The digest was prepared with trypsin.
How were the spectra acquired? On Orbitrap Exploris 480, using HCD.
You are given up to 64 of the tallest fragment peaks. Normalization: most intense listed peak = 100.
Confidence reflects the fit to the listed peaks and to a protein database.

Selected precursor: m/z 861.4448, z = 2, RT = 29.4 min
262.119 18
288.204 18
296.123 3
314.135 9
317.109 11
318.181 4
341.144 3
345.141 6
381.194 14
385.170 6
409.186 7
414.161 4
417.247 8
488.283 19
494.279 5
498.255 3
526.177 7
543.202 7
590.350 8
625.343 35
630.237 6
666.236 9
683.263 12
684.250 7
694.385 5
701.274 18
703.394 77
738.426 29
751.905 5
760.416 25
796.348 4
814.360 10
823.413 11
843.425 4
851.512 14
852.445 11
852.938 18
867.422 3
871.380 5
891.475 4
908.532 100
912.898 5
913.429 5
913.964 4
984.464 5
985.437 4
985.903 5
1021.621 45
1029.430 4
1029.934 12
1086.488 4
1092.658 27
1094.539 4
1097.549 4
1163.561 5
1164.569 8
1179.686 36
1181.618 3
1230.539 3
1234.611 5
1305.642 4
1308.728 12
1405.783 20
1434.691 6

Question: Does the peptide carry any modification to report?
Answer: No.

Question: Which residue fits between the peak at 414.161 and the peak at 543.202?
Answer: The separation is 129.041, consistent with glutamate (E) at residue mass 129.043.

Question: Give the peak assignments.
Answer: {"y2": 288.20, "y3": 417.25, "y4": 488.28, "y5": 625.34, "y6": 738.43, "y7": 851.51, "y8": 908.53, "y9": 1021.62, "y10": 1092.66, "y11": 1179.69, "y11++": 590.35, "y12": 1308.73, "y13": 1405.78, "y13++": 703.39, "y14++": 760.42, "b3": 317.11, "b4": 414.16, "b5": 543.20, "b6": 630.24, "b7": 701.27, "b8": 814.36, "b9": 871.38, "b10": 984.46, "b11": 1097.55, "b12": 1234.61, "b13": 1305.64, "b14": 1434.69, "y13-H2O++": 694.39, "y14-NH3++": 751.91, "b5-NH3": 526.18, "b7-H2O": 683.26, "b7-NH3": 684.25, "b8-H2O": 796.35, "precursor-H2O++": 852.45, "precursor-NH3++": 852.94, "internal PES-H2O": 296.12, "internal PES": 314.14, "internal NPE": 341.14, "internal PESA": 385.17, "internal PESAI": 498.26}

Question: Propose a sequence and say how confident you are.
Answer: SDNPESAIGLLHAELR
Assignment confidence: 99%

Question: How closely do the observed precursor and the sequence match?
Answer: The m/z calculates to 861.4445, so the error is +0.4 ppm.